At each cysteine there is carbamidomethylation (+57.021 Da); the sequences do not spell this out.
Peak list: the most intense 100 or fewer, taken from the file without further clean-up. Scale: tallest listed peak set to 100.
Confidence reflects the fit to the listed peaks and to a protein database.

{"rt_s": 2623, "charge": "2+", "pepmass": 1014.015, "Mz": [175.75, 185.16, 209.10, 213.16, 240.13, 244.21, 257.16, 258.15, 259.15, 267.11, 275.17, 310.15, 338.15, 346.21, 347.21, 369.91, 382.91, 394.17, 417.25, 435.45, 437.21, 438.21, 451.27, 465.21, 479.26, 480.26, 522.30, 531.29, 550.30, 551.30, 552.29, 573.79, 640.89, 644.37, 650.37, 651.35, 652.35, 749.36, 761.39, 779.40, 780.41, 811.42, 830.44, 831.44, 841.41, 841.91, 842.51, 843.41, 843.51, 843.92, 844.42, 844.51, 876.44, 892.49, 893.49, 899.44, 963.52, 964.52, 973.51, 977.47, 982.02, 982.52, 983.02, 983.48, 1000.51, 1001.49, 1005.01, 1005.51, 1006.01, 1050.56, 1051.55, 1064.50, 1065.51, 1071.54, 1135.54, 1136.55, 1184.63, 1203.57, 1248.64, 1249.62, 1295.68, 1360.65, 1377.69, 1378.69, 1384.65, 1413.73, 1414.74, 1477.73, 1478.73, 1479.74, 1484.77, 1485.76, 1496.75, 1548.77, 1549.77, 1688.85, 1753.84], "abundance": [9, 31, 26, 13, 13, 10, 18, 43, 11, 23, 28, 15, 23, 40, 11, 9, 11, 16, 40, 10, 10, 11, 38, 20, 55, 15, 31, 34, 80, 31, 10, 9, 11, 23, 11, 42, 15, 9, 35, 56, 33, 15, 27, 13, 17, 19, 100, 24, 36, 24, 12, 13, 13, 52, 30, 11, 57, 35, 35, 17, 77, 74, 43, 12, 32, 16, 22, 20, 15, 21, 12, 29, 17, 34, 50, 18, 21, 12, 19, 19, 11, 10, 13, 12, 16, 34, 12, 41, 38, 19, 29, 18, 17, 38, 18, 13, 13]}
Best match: IVEHATQLASM(ox)GELNAAQK, 99%
Formula: C85H143N25O30S
Bonds covered: 15 of 18
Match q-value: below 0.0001
Source protein: WD domain containing protein (EHI_103410, A0A8U0WQ03)
Location: 661-679
Observed mass: 2026.015 Da
Order not fixed by the main ion series: I1-V2, G12-E13, Q18-K19
Fragment assignments: 185.16 (a2) | 209.10 (HA internal) | 213.16 (b2) | 257.16 (y2-H2O) | 258.15 (y2-NH3) | 259.15 (y2-NH3 M+1) | 267.11 (EH internal) | 275.17 (y2) | 310.15 (HAT internal) | 338.15 (EHA internal) | 346.21 (y3) | 347.21 (y3 M+1) | 417.25 (y4) | 437.21 (VEHA internal) | 438.21 (HATQ internal) | 451.27 (a4) | 479.26 (b4) | 480.26 (b4 M+1) | 522.30 (a5) | 531.29 (y5) | 550.30 (b5) | 551.30 (b5 M+1) | 644.37 (y6) | 651.35 (b6) | 652.35 (b6 M+1) | 761.39 (b7-H2O) | 779.40 (b7) | 780.41 (b7 M+1) | 811.42 (y16-CH4SO^2) | 830.44 (y8) | 831.44 (y8 M+1) | 841.41 (b16^2) | 841.91 (b16^2 M+1) | 843.41 (y16^2) | 843.92 (y16^2 M+1) | 844.42 (y16^2 M+2) | 892.49 (b8) | 893.49 (b8 M+1) | 899.44 (y17-NH3^2) | 963.52 (b9) | 964.52 (b9 M+1) | 977.47 (y9) | 982.02 (parent-CH4SO^2) | 982.52 (parent-CH4SO^2 M+1) | 983.02 (parent-CH4SO^2 M+2) | 1000.51 (y10-CH4SO) | 1005.01 (parent-H2O^2) | 1005.51 (parent-H2O^2 M+1) | 1006.01 (parent-H2O^2 M+2) | 1050.56 (b10) | 1051.55 (b10 M+1) | 1064.50 (y10) | 1065.51 (y10 M+1) | 1071.54 (y11-CH4SO) | 1135.54 (y11) | 1136.55 (y11 M+1) | 1184.63 (y12-CH4SO) | 1248.64 (y12) | 1413.73 (y14-CH4SO) | 1414.74 (y14-CH4SO M+1) | 1477.73 (y14) | 1478.73 (y14 M+1) | 1479.74 (y14 M+2) | 1484.77 (y15-CH4SO) | 1485.76 (y15-CH4SO M+1) | 1496.75 (b14) | 1548.77 (y15) | 1549.77 (y15 M+1) | 1688.85 (b17-CH4SO)

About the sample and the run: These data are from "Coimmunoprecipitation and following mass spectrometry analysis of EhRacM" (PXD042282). Source species: Entamoeba histolytica HM-1:IMSS. Sample conditions: strain: HM-1:IMSS; material: trophozoites; genotype: HA-EhRacM overexpression; treatment: DSP crosslinking; medium: BIS medium; extract: anti-HA co-immunoprecipitation eluate. Protein digestion was performed with trypsin. The data come from Orbitrap Fusion Lumos.